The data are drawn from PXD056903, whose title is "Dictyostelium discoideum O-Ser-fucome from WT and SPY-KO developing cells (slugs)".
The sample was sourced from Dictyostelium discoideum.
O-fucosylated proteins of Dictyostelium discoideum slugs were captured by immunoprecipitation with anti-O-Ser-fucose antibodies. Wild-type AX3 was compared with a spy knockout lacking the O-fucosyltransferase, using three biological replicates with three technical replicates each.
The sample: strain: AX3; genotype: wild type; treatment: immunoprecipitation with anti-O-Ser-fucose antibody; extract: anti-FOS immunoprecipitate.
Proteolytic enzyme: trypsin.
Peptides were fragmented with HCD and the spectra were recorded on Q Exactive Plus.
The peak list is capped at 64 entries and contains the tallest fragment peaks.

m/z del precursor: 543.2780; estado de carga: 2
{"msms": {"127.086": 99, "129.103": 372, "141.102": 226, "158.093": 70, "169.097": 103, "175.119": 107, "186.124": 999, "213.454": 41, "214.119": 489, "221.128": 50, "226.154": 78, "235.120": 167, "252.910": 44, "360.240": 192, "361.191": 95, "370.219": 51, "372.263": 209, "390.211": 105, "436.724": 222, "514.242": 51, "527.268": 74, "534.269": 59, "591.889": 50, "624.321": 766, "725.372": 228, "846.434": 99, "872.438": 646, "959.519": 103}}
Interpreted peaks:
- y1, 175.119
- y4, 390.211
- y5, 527.268
- y6, 624.321
- y7, 725.372
- y8, 872.438
- y8++, 436.724
- b2, 214.119
- b3, 361.191
- y1-NH3, 158.093
- a2, 186.124
- precursor-H2O++, 534.269
- int PH, 235.120
Peptide call: NVFTPHSAGR (99%)
Modifications: none; Elemental formula: C47H72N16O14; Error: +0.1 ppm; Share of listed intensity explained: 69%; Residues the ladder does not order: N1-V2, S7-G9